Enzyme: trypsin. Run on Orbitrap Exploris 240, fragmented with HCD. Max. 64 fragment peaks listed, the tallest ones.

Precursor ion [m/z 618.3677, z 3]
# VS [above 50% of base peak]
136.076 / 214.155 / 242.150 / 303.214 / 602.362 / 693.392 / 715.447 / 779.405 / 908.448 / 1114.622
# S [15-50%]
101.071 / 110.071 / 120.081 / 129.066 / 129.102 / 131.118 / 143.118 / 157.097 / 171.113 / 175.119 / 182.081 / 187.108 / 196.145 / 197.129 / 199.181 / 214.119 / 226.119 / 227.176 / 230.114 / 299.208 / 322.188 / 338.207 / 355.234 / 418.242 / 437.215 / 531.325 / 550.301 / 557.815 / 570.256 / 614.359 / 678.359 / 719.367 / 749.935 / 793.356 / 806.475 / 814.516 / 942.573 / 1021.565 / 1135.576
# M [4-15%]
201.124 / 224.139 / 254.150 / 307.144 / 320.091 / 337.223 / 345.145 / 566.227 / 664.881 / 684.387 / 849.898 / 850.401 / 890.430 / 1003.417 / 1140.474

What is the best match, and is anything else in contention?
QLLIGTIGDQVLALDKR
Estimated probability: 99%

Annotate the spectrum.
715.447: y6, 214.155: a2, 303.214: y2, 693.392: y13++, 242.150: b2, 1114.622: y10, 602.362: y5, 199.181: LL-CO internal, 143.118: IG-CO internal, 101.071: a1, 175.119: y1, 814.516: y7, 749.935: y14++, 557.815: y10++, 1021.565: b10-H2O, 171.113: IG internal, 806.475: y15++, 531.325: y4, 355.234: b3, 614.359: y11++, 942.573: y8, 338.207: b3-NH3, 227.176: LL internal, 418.242: y3, 224.139: b2-H2O, 664.881: y12++, 337.223: b3-H2O, 684.387: y13-H2O++

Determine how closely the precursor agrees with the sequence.
Error in ppm: +1.7 (calculated m/z 618.3667).

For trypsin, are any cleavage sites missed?
Yes, 1; the enzyme did not cut after K16.